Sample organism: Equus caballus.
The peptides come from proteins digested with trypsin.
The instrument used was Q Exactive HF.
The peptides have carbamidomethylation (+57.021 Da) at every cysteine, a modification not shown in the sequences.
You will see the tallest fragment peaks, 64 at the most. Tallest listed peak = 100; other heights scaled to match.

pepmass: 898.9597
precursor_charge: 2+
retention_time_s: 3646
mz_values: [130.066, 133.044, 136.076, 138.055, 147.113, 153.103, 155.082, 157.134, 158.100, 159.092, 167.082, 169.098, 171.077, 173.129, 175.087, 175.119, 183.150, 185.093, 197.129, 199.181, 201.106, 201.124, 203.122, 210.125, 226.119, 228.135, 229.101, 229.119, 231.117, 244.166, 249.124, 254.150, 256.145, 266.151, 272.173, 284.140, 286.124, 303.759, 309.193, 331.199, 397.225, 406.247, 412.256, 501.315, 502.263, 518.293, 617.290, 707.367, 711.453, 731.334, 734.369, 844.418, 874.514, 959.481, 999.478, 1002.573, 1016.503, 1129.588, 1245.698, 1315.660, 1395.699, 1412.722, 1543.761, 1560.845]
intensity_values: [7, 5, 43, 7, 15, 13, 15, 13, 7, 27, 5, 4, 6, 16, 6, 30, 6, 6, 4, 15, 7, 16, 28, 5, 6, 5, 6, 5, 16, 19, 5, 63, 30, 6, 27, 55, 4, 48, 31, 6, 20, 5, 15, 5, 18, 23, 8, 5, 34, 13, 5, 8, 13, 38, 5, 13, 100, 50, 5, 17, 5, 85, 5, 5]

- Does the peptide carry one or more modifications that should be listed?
  The answer is no.

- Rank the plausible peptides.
  VGPMPWLGPQTDETIR
Est. probability: 0.99

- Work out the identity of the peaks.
  155.08 [int(GP)]; 159.09 [imm W]; 175.12 [y1]; 201.11 [int(PM-CO)]; 226.12 [int(PQ)]; 229.10 [int(PM)]; 254.15 [b3]; 256.15 [int(PW-CO)]; 284.14 [int(PW)]; 286.12 [int(GPM)]; 397.23 [int(PWL)]; 518.29 [y4]; 734.37 [y6]; 844.42 [y7-H2O]; 959.48 [y8]; 999.48 [y9-NH3]; 1016.50 [y9]; 1129.59 [y10]; 1315.66 [y11]; 1395.70 [y12-NH3]; 1412.72 [y12]; 1543.76 [y13]